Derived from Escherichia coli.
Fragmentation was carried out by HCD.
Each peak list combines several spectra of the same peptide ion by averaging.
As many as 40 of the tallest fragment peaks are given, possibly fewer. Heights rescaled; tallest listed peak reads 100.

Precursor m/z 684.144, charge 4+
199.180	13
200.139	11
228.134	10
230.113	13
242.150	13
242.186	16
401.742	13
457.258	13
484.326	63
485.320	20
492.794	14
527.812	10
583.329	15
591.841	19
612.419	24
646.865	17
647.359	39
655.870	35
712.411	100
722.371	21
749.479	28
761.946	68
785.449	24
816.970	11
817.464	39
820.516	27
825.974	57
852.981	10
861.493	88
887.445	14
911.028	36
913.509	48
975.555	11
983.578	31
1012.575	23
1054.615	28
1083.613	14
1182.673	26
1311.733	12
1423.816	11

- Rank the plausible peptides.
  LKSGVTQAQVAQVLQQAYAHKPLVR
Confidence in the match: 99%
Runners-up: none found

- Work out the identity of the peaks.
  484.326  y4+
612.419  y5+
749.479  y6+
820.516  y7+
983.578  y8+
1054.615  y9+
527.812  y9++
1182.673  y10+
591.841  y10++
761.946  y13++
825.974  y14++
861.493  y15++
911.028  y16++
242.186  b2+
785.449  b8+
913.509  b9+
457.258  b9++
1012.575  b10+
1083.613  b11+
655.870  b13++
1423.816  b14+
712.411  b14++
583.329  y10-NH3++
817.464  y14-NH3++
852.981  y15-NH3++
646.865  b13-H2O++
647.359  b13-NH3++
200.139  QV-CO internal
228.134  QV internal
230.113  TQ internal
242.150  LQ internal

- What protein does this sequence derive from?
  N-acetyl-gamma-glutamyl-phosphate reductase (argC, P11446), residues 247 to 271.

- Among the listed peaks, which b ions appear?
  b2, b8, b9, b10, b11, b13 and b14.

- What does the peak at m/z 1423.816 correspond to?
  The peak at m/z 1423.816 is b14+: the first 14 residues (LKSGVTQAQVAQVL), charge 1+.